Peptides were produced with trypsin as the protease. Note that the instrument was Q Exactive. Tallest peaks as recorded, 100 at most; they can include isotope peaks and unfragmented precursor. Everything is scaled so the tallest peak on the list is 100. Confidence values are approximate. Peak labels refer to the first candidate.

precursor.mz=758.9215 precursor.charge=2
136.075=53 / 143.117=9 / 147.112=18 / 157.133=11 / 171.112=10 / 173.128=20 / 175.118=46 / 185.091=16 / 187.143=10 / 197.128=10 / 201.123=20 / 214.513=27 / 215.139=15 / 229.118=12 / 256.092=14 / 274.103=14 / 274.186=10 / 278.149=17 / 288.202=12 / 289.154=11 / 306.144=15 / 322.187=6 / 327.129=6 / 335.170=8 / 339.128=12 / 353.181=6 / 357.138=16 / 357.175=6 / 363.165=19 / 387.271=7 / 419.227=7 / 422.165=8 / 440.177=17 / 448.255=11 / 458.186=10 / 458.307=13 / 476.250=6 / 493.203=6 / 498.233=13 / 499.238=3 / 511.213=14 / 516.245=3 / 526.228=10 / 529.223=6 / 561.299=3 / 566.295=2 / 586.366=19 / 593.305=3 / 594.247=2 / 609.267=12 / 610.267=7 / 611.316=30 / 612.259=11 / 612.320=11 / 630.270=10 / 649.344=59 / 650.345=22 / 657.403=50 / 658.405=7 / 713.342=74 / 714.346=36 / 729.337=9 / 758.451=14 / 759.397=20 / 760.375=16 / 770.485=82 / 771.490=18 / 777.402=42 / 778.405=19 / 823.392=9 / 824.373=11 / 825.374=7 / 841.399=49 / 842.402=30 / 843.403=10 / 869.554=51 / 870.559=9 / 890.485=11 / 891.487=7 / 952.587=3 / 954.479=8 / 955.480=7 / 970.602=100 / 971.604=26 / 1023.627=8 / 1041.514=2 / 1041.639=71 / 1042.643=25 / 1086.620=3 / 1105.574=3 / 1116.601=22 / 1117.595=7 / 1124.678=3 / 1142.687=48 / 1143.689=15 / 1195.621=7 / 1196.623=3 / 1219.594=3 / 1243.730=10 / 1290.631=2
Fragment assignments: y1 (175.118) | y2 (274.186) | y3 (387.271) | y4 (458.307) | y5 (586.366) | y6 (657.403) | y7 (770.485) | y8 (869.554) | y9 (970.602) | y10 (1041.639) | y11 (1142.687) | y12 (1243.730) | b3 (274.103) | y9-H2O (952.587) | y10-H2O (1023.627) | y11-H2O (1124.678) | b3-H2O (256.092) | b4-H2O (357.138) | b5-H2O (458.186) | b6-H2O (529.223) | b7-H2O (630.270) | b8-H2O (729.337) | b11-H2O (1041.514) | int(TV-CO) (173.128) | int(TV) (201.123) | y6 isotope (658.405) | y7 isotope (771.490) | y8 isotope (870.559) | y9 isotope (971.604) | y10 isotope (1042.643) | y11 isotope (1143.689)
First choice: DGTTTATVLAQALVR
How sure: 75%
Close rivals: DGTTTATVLAQAIVR [25%]